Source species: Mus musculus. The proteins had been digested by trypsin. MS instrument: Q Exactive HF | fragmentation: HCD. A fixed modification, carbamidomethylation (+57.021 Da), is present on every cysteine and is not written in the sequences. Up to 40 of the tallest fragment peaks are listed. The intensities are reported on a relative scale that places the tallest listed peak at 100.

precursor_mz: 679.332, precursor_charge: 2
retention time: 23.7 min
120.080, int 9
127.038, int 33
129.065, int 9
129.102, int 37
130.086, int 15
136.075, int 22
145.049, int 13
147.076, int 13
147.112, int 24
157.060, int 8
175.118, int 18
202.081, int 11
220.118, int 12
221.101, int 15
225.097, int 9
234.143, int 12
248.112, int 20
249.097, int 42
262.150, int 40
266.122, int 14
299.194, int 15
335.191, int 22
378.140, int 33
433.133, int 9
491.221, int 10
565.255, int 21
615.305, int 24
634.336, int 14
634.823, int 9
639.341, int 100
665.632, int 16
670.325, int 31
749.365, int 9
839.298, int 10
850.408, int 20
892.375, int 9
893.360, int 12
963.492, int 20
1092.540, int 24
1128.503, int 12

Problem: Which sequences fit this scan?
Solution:
1) QHEITDGEITSK: 0.99

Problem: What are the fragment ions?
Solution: 147.11 y1, 234.14 y2, 335.19 y3, 634.34 y6, 749.37 y7, 850.41 y8, 963.49 y9, 1092.54 y10, 615.31 y11++, 266.12 b2, 129.10 y1-H2O, 130.09 y1-NH3, 248.11 b2-H2O, 249.10 b2-NH3, 378.14 b3-NH3, 491.22 b4-NH3, 892.38 b8-H2O, 893.36 b8-NH3, 670.33 precursor-H2O++

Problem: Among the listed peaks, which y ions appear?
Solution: y1, y2, y3, y6, y7, y8, y9, y10 and y11.

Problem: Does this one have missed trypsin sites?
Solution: The peptide contains none.